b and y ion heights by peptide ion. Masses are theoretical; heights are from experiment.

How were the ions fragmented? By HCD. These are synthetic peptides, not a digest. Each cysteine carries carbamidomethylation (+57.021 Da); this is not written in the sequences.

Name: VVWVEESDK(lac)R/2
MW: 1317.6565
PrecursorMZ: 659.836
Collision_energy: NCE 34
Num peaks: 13
175.119 160 y1
199.144 173 b2
375.235 484 y2
385.223 213 b3
484.292 36 b4
490.262 44 y3
560.767 13 y8(2+)
577.294 199 y4
706.337 338 y5
835.379 999 y6
934.448 666 y7
1120.527 662 y8
1219.595 42 y9

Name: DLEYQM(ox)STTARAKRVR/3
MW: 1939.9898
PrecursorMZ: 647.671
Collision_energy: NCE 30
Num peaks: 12
175.119 120 y1
229.118 839 b2
358.161 589 b3
428.783 40 y7(2+)
479.307 50 y8(2+)
521.224 70 b4
529.831 80 y9(2+)
573.347 390 y10(2+)
646.864 450 y11(2+)
710.894 789 y12(2+)
792.425 999 y13(2+)
856.947 729 y14(2+)

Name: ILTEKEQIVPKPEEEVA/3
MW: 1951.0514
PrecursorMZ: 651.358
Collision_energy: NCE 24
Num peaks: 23
189.123 150 y2
227.175 180 b2
328.223 10 b3
421.735 40 b7(2+)
449.729 40 y8(2+)
457.266 10 b4
478.277 110 b8(2+)
499.264 20 y9(2+)
527.811 110 b9(2+)
585.361 10 b5
673.304 30 y6
714.403 10 b6
812.925 10 y14(2+)
817.954 50 b14(2+)
842.462 120 b7
863.449 230 y15(2+)
882.475 999 b15(2+)
898.452 310 y8
919.991 40 y16(2+)
932.009 80 b16(2+)
955.546 230 b8
997.520 30 y9
1054.614 200 b9

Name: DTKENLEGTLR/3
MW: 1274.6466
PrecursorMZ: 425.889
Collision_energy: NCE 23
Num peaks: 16
173.092 10 b3(2+)
175.119 80 y1
217.082 60 b2
223.640 20 y4(2+)
288.203 50 y2
294.635 20 b5(2+)
344.703 30 y6(2+)
351.177 40 b6(2+)
389.251 80 y3
415.698 60 b7(2+)
446.272 999 y4
530.293 170 y9(2+)
575.315 410 y5
580.817 40 y10(2+)
588.262 440 b5
701.346 240 b6

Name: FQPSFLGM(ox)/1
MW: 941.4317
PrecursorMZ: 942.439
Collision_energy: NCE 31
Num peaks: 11
166.053 120 y1
223.075 380 y2
276.134 450 b2
336.159 260 y3
373.187 20 b3
460.219 30 b4
483.227 170 y4
570.259 50 y5
607.287 50 b5
667.312 999 y6
720.372 50 b6